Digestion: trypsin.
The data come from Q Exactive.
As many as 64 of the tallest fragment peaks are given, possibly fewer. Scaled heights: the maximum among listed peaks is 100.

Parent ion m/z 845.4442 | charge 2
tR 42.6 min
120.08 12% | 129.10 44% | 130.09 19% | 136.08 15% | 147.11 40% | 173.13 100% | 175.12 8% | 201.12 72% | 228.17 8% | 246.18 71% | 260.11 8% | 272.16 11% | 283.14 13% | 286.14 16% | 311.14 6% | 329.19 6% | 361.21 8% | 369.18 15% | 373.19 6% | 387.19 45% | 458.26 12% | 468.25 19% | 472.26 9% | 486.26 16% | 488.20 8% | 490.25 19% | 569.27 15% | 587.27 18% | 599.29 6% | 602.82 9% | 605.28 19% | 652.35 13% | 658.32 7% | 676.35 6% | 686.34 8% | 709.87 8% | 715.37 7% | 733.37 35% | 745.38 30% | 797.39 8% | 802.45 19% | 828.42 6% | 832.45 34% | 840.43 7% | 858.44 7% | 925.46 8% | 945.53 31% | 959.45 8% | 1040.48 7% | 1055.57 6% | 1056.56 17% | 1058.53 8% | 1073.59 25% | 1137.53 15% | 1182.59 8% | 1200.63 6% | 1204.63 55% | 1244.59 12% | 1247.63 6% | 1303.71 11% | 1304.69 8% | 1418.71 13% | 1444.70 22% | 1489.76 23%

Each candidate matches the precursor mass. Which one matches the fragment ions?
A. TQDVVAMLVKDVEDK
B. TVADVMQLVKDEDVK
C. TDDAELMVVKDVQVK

TVADVMQLVKDEDVK, labeled B. Counting the matched b and y ions gives 8 for A, 23 for B and 3 for C.

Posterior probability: 0.99
Fragment assignments: {"129.10": "y1-H2O", "130.09": "y1-NH3", "147.11": "y1", "173.13": "a2", "201.12": "b2", "228.17": "y2-H2O", "246.18": "y2", "260.11": "int(MQ)", "272.16": "b3", "286.14": "int(VAD)", "361.21": "y3", "369.18": "b4-H2O", "373.19": "int(MQL)", "387.19": "b4", "458.26": "a5", "468.25": "b5-H2O", "472.26": "int(VMQL)", "486.26": "b5", "488.20": "int(KDED)", "490.25": "y4", "587.27": "y5-H2O", "599.29": "b6-H2O", "602.82": "y10++", "605.28": "y5", "652.35": "y11++", "709.87": "y12++", "715.37": "y6-H2O", "733.37": "y6", "745.38": "y13++", "832.45": "y7", "840.43": "b8-H2O", "858.44": "b8", "945.53": "y8", "1055.57": "y9-H2O", "1056.56": "y9-NH3", "1073.59": "y9", "1200.63": "b11", "1204.63": "y10", "1418.71": "y12", "1444.70": "b13", "1489.76": "y13"}